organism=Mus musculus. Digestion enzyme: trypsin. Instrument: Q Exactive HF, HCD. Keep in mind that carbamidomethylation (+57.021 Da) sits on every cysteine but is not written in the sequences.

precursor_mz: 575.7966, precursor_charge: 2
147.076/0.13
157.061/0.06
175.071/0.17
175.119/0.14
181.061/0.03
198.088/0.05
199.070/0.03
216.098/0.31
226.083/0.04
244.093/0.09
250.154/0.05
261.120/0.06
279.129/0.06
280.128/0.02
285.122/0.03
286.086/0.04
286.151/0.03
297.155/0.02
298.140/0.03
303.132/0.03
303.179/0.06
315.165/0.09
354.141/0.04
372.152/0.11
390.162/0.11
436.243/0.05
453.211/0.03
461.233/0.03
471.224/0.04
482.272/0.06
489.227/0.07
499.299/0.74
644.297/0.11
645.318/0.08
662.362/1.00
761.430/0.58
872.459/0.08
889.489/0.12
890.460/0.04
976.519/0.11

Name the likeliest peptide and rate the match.
SSSQVYPVQR (confidence 99%)

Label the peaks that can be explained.
175.119 y(1); 303.179 y(2); 499.299 y(4); 662.362 y(5); 761.430 y(6); 889.489 y(7); 976.519 y(8); 175.071 b(2); 390.162 b(4); 489.227 b(5); 286.151 y(2)-NH3; 482.272 y(4)-NH3; 872.459 y(7)-NH3; 157.061 b(2)-H2O; 244.093 b(3)-H2O; 372.152 b(4)-H2O; 471.224 b(5)-H2O; 147.076 a(2); 461.233 a(5); 198.088 internal SQ-H2O; 216.098 internal SQ; 285.122 internal SSQ-H2O; 297.155 internal SQV-H2O; 303.132 internal SSQ; 315.165 internal SQV

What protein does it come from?
Carboxypeptidase N catalytic chain (Cpn1, Q9JJN5), residues 418 to 427.

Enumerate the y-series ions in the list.
y1, y2, y4, y5, y6, y7 and y8.